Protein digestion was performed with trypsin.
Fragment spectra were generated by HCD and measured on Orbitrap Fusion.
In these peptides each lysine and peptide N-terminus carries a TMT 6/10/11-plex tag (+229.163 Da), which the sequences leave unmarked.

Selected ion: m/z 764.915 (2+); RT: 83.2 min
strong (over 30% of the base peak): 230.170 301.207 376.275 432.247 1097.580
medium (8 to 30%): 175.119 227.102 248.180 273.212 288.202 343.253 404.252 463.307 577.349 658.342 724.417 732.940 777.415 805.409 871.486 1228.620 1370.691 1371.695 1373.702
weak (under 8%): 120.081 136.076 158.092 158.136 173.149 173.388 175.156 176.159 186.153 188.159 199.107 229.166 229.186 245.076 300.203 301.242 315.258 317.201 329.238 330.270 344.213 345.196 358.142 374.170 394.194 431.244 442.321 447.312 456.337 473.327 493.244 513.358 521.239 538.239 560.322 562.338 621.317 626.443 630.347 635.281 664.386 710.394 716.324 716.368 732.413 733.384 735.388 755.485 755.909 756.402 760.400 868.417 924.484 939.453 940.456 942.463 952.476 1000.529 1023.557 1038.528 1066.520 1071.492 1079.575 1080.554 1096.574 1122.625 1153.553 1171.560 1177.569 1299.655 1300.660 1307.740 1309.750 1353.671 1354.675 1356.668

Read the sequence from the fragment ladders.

Precursor m/z = 764.915, charge = 2+, neutral mass = 1527.815 Da.

y ladder (C-terminus first), start = water + proton (19.018):
y1 376.275: +357.257 = K(+229.16)
y2 463.307: +87.032 = S
y3 577.349: +114.042 = N
y4 724.417: +147.068 = F
y5 871.486: +147.069 = F
y6 1000.529: +129.043 = E
y7 1097.580: +97.051 = P
y8 1228.620: +131.040 = M
Final y -> MH+: 300.20 = A with the terminal +229.16

b series, reading in from the N-terminus, initial value a proton (1.007):
b1 301.207: +300.200 = A with the terminal +229.16
b2 432.247: +131.040 = M
b4 658.342: +226.095 = maybe E + P; order not shown
b5 805.409: +147.067 = F
b6 952.476: +147.067 = F
b7 1066.520: +114.044 = N
b8 1153.553: +87.033 = S
From: last b ion; to: whole peptide (MH+ - H2O); difference: 357.26 = K(+229.16)

The matched sequence, AMPEFFNSK, has a theoretical mass of 1527.816 Da.

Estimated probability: 99%
What each peak is: 120.081 -> immonium F, 199.107 -> int. PE-CO, 227.102 -> int. PE, 230.170 -> cleaved tag, 273.212 -> a1+, 301.207 -> b1+, 358.142 -> int. MPE, 374.170 -> int. PEF, 376.275 -> y1+, 404.252 -> a2+, 432.247 -> b2+, 463.307 -> y2+, 521.239 -> int. PEFF, 560.322 -> y3-NH3+, 577.349 -> y3+, 630.347 -> a4+, 635.281 -> int. PEFFN, 658.342 -> b4+, 724.417 -> y4+, 755.909 -> parent-H2O++, 756.402 -> parent-NH3++, 777.415 -> a5+, 805.409 -> b5+, 871.486 -> y5+, 924.484 -> a6+, 952.476 -> b6+, 1000.529 -> y6+, 1038.528 -> a7+, 1066.520 -> b7+, 1079.575 -> y7-H2O+, 1080.554 -> y7-NH3+, 1097.580 -> y7+, 1153.553 -> b8+, 1228.620 -> y8+